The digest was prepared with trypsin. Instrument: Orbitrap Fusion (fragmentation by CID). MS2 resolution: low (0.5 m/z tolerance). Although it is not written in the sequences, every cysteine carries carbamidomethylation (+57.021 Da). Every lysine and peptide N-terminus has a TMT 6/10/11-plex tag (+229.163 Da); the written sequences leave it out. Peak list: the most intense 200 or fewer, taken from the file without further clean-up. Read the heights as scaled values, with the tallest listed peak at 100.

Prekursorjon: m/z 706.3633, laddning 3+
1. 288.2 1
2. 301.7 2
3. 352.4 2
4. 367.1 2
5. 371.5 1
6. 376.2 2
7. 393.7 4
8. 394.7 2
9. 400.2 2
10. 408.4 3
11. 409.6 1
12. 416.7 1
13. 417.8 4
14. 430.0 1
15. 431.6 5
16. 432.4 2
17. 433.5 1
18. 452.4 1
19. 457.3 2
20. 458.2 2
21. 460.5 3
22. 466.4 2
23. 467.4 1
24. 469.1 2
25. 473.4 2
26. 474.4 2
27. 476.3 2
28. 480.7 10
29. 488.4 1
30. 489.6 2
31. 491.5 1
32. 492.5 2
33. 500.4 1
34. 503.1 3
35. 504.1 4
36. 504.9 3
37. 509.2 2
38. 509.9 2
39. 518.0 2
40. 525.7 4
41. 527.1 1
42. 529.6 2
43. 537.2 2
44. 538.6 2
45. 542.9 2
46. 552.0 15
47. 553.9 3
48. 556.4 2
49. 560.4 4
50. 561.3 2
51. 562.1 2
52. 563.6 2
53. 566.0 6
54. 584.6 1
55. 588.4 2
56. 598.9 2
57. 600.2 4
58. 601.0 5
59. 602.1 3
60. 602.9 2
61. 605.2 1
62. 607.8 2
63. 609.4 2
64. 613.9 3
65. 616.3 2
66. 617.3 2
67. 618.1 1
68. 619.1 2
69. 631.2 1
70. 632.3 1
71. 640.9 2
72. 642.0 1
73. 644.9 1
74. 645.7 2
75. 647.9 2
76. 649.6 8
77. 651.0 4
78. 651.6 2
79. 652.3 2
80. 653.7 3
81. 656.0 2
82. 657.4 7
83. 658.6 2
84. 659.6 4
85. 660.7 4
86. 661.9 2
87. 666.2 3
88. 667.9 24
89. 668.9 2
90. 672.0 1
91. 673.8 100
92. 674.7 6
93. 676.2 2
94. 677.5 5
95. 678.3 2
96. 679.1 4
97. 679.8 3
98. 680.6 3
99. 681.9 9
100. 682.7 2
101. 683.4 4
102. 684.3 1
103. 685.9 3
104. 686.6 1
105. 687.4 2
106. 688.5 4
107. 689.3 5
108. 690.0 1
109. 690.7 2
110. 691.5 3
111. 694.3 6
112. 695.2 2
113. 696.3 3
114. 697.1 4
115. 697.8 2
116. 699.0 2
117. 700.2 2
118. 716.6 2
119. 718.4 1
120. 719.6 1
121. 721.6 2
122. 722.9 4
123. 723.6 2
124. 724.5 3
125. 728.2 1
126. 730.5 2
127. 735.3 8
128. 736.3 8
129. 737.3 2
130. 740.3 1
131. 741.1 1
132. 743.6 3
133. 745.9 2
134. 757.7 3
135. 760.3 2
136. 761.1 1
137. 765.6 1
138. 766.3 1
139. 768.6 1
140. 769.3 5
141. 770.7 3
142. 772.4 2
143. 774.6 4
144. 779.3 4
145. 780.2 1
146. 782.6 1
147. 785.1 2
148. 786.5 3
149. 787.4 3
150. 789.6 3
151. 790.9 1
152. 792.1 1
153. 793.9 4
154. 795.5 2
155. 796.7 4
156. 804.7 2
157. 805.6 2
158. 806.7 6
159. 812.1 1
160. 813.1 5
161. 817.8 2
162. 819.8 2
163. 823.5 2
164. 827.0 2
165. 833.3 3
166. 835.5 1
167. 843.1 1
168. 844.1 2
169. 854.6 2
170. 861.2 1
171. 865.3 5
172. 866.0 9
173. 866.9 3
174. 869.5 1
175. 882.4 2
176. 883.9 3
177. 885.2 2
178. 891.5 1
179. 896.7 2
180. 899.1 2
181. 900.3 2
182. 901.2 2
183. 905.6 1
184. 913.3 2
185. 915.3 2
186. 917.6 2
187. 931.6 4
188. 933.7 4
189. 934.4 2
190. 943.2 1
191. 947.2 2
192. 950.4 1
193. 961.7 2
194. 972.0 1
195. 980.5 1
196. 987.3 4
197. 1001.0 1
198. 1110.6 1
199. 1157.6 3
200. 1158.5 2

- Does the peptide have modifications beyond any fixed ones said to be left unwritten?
  Affirmative: phosphorylation on S3.

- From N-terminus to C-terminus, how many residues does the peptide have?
  Its length is 16 residues.

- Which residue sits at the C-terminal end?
  Arginine, i.e. R.

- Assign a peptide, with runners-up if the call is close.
  * RFS(+79.97)MEGISNILQSGIR: almost certain, 99%

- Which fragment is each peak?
  786.5 → y7
1157.6 → y11
480.7 → b5(2+)
730.5 → b11-H3PO4(2+)
673.8 → precursor-H3PO4(3+)
1158.5 → y11 isotope